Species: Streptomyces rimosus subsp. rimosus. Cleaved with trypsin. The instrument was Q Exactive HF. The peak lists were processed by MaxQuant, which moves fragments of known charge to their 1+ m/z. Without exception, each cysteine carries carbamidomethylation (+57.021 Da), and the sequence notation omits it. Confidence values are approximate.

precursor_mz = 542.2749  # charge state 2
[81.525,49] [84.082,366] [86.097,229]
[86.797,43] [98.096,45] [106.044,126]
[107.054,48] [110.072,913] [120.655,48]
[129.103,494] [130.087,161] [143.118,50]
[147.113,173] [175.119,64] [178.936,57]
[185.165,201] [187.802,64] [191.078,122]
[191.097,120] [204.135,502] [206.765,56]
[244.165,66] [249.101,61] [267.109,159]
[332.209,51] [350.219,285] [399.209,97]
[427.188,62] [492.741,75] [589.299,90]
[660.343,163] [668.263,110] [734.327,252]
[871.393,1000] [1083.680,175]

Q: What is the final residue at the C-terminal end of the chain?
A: The residue is lysine (K).

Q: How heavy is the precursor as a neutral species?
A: Taking the proton mass 1.00728 off the m/z and then multiplying by 2 gives 1082.535 Da.

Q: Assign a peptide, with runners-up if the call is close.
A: VLHEQSADGK
Probability correct: 0.99

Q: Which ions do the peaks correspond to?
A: 84.082 = imm. K-NH3, 86.097 = imm. L/I, 110.072 = imm. H, 129.103 = y1-H2O+, 130.087 = y1-NH3+, 147.113 = y1+, 185.165 = a2+, 204.135 = y2+, 249.101 = internal HE-H2O, 267.109 = internal HE, 332.209 = b3-H2O+, 350.219 = b3+, 492.741 = y9++, 734.327 = y7+, 871.393 = y8+

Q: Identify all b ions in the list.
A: b3.